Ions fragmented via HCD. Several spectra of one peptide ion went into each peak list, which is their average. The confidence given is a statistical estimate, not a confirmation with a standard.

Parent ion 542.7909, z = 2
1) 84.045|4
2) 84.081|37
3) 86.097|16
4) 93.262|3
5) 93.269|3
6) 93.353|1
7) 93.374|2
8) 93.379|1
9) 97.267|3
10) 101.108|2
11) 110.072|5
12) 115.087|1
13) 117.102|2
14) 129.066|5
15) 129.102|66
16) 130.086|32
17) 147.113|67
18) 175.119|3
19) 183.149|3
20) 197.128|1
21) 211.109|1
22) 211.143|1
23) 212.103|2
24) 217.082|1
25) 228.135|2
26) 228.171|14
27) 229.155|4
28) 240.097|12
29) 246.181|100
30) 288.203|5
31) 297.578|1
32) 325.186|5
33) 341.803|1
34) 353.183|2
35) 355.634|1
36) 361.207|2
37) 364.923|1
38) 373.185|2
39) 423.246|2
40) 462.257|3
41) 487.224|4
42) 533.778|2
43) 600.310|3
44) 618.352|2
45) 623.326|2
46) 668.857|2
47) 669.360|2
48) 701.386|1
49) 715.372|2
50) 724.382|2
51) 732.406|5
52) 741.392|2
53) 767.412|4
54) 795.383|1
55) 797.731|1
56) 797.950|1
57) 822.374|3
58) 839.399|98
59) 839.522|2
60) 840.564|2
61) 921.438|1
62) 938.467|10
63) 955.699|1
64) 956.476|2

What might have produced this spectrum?
Q[Gln->pyro-Glu]QINRTDVK (99%)

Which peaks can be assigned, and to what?
84.045 is a1 | 84.081 is imm(K-NH3) | 86.097 is imm(L/I) | 101.108 is imm(K) | 129.102 is y1-H2O | 130.086 is y1-NH3 | 147.113 is y1 | 212.103 is a2 | 217.082 is internal TD | 228.135 is internal IN | 228.171 is y2-H2O | 229.155 is y2-NH3 | 240.097 is b2 | 246.181 is y2 | 325.186 is a3 | 353.183 is b3 | 361.207 is y3 | 373.185 is internal RTD | 423.246 is y7++ | 462.257 is y4 | 487.224 is internal NRTD | 533.778 is p-H2O++ | 618.352 is y5 | 623.326 is b5 | 715.372 is y6-NH3 | 724.382 is b6 | 732.406 is y6 | 822.374 is b7-NH3 | 839.399 is b7 | 921.438 is b8-NH3 | 938.467 is b8

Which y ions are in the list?
y1, y2, y3, y4, y5, y6 and y7.